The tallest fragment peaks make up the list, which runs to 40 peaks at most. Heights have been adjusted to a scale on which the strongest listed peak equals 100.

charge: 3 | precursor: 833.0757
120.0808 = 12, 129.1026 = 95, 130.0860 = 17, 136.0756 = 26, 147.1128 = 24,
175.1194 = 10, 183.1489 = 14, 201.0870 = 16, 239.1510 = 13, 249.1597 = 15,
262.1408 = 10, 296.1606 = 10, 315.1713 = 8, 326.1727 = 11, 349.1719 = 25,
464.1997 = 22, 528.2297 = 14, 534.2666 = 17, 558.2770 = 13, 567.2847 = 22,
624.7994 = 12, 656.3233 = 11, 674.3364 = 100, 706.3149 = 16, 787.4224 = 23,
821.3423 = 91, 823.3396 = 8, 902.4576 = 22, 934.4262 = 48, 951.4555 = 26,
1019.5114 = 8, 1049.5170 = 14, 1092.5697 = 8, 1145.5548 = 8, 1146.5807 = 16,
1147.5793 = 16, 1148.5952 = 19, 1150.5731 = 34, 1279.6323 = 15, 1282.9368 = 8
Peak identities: 147.1128 = y1+ +K; 262.1408 = y2+ +D; 349.1719 = y3+ +S; 464.1997 = y4+ +D; 674.3364 = y6+ +PI; 787.4224 = y7+ +L; 902.4576 = y8+ +D; 1049.5170 = y9+ +F; 1150.5731 = y10+ +T; 534.2666 = b4+; 706.3149 = b6+ +GD; 821.3423 = b7+ +D; 934.4262 = b8+ +L; 567.2847 = b10++ +KA; 624.7994 = b11++ +D; 129.1026 = y1-H2O+; 130.0860 = y1-NH3+; 656.3233 = y6-H2O+; 239.1510 = b2-NH3+; 120.0808 = b2-NH3++; 558.2770 = b10-H2O++; 326.1727 = int DLP; 528.2297 = int PIDSD; 136.0756 = imm. Y
Candidates:
* VRYDGDDLKADVTFDLPIDSDK (very high, 99%)
Calculated monoisotopic mass: 2496.2020 Da; Error: +1.3 ppm; Bonds covered: 15 of 21; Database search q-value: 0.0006; Neutral mass: 2496.205 Da; Residues the ladder does not order: V1-D4, G5-D6, K9-A10, P17-I18

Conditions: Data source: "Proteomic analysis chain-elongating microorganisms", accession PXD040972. The sample: organism: Clostridium kluyveri-dominated enrichment culture; material: cell pellet; medium: mineral medium. Digestion was done with trypsin. Instrument: Q Exactive; fragmentation: HCD.